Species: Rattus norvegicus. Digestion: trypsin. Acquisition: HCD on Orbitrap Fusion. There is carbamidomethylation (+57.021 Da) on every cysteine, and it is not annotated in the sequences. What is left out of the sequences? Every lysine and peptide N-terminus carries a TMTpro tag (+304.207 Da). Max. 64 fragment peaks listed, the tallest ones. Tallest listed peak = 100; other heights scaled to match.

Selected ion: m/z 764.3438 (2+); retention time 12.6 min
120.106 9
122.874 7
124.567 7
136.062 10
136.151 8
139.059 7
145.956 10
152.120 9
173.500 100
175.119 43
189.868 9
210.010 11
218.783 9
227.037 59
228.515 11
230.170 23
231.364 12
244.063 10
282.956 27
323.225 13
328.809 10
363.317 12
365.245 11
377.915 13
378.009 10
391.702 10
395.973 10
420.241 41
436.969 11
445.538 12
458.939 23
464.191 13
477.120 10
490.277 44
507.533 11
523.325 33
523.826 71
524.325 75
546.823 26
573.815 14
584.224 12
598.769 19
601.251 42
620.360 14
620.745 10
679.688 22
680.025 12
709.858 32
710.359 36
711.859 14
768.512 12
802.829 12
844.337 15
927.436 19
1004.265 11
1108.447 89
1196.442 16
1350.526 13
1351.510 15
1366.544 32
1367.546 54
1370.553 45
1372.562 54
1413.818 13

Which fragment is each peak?
y1 175.119; b1 420.241; y3 464.191; y4-NH3 584.224; y4 601.251; y7 844.337; b6 927.436; y9 1108.447

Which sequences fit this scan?
DYTGGEHCER
Probability: 99%

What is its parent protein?
Laminin subunit beta-2 (Lamb2, P15800), residues 901 to 910.